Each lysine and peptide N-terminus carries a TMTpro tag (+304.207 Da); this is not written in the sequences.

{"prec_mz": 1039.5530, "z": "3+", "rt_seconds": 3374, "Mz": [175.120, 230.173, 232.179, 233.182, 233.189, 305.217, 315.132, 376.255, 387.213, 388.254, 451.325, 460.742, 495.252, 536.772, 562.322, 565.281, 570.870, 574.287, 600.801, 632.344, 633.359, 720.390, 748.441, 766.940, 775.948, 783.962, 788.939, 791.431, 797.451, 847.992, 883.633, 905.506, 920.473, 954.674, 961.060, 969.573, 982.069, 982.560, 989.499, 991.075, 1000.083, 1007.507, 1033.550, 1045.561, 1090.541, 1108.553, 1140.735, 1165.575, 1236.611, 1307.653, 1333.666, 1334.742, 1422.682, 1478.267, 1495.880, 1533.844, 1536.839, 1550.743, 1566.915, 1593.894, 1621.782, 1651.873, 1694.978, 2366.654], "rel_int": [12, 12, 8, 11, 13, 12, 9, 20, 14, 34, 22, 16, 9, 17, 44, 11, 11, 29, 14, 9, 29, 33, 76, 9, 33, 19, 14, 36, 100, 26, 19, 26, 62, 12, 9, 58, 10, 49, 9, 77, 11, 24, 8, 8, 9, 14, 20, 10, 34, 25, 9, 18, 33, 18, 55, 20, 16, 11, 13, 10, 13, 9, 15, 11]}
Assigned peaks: intact tag 305.217, GAAD internal 315.132, b1 376.255, y1 451.325, b3 562.322, y5 2+ 570.870, b4 633.359, b5 720.390, y8 2+ 748.441, y9 2+ 783.962, b6 791.431, y11 2+ 847.992, y2 883.633, y12 2+ 905.506, b7 920.473, y3 954.674, b8-H2O 989.499, b8 1007.507, parent-H2O 3+ 1033.550, b9-H2O 1090.541, b9 1108.553, y5 1140.735, b10 1165.575, b11 1236.611, b12 1307.653, b23 2+ 1333.666, b13 1422.682, y8 1495.880, b15 1550.743, y9 1566.915, b16 1621.782, y11 1694.978
Candidates:
1) AGEASAESTGAADGAAPEEGEAKK	0.99
Modified residues: only the fixed ones
Elemental formula: C112[13C]21H217N29[15N]6O49
Intensity explained: 53%
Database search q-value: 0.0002
Protein's organism: Mus musculus
Order taken from the database: G2-E3, G14-A15, P17-E19, G20-E21

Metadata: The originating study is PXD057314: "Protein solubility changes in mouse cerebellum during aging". The sample under study is from Mus musculus. Recorded for this sample: run type: fraction series; material: cerebellum; fraction: 42. Proteins were subjected to digestion with trypsin. For these measurements the instrument was Orbitrap Exploris 480 and fragmentation was done by HCD.